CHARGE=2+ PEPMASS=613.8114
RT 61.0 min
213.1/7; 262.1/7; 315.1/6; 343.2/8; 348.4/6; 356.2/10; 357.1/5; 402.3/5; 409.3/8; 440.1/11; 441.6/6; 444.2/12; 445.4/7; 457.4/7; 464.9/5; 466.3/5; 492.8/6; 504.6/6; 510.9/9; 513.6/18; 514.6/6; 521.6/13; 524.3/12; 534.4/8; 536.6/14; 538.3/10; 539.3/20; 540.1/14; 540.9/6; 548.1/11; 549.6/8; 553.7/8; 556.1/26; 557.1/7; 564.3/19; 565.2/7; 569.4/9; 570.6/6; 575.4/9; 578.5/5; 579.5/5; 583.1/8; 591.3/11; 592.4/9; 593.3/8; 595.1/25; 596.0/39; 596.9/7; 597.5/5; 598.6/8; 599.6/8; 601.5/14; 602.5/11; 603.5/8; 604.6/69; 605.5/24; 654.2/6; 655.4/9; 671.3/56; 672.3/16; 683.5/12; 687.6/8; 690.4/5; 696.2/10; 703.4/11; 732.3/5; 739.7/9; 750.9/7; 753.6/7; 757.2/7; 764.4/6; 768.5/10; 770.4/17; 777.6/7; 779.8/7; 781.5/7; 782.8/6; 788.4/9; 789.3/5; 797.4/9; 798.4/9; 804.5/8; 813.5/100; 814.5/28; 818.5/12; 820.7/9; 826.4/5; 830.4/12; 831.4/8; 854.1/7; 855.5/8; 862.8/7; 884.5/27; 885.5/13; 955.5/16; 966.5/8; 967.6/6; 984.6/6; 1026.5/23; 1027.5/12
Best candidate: VTAANVFDFSR, probability 99%
Modified residues: none
Share of listed intensity explained: 30%
Bonds covered: 9 of 10
Order not shown by the fragments: S10-R11
Fragment ions: 604.6 p-H2O 2+, 671.3 y5, 884.5 y7, 1026.5 y9, 539.3 b6-NH3, 564.3 y10 2+, 770.4 y6, 955.5 y8, 672.3 y5 isotope, 885.5 y7 isotope, 524.3 y4, 818.5 b8, 1027.5 y9 isotope, 703.4 b7, 538.3 b6-H2O, 343.2 b4, 409.3 y3, 457.4 b5, 262.1 y2

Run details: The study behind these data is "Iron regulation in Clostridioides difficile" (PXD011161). Derived from Clostridioides difficile 050-P50-2011. Experimental condition: material: cells (cytoplasmic proteome); genotype: wild type; treatment: high iron; dose: 15 µM iron; time: exponential growth phase; medium: Clostridium difficile minimal medium (CDMM). The enzyme used for digestion was trypsin. Acquired on LTQ Orbitrap Elite with CID. Fragments were measured at unit resolution, so match them within 0.5 m/z.